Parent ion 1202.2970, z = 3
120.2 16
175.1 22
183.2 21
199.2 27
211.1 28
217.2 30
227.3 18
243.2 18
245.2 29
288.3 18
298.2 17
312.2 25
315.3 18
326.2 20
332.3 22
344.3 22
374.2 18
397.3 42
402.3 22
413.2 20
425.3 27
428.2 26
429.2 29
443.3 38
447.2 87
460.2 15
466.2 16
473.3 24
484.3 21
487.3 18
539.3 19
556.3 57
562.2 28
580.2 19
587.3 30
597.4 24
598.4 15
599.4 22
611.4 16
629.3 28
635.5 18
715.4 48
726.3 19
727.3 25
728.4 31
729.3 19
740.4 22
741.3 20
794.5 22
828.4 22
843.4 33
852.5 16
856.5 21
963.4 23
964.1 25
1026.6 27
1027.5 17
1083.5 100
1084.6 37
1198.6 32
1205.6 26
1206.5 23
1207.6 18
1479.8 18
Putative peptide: IIDTLIDAGANALELGVPFSDPLADGPTIQNANLR
Match probability: 90%
Elemental formula: C159H258N42O53; Calculated mass: 3603.8784 Da; Intensity explained: 40%; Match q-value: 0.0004; Observed mass: 3603.869 Da; Residues whose order the peaks leave open: D3-T4, I6-V17, P18-D21, P22-L23, P27-T28
Fragment annotation: 120.2 -> imm. F, 175.1 -> y1, 199.2 -> a2, 227.3 -> b2, 288.3 -> y2, 402.3 -> y3, 425.3 -> b4-H2O, 443.3 -> b4, 473.3 -> y4, 556.3 -> b5, 587.3 -> y5, 635.5 -> y12++, 715.4 -> y6, 740.4 -> y14++, 828.4 -> y7, 963.4 -> y18++, 1026.6 -> y9, 1027.5 -> y9 13C, 1083.5 -> y10, 1084.6 -> y10 13C, 1198.6 -> y11, 1479.8 -> y14

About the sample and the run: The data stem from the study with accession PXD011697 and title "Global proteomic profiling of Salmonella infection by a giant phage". The sample comes from Salmonella phage SPN3US. The sample: material: cells; medium: M9CA medium with glucose. Enzyme: trypsin. Tandem mass spectra were obtained on Orbitrap Fusion Lumos. MS2 resolution: low (0.5 m/z tolerance).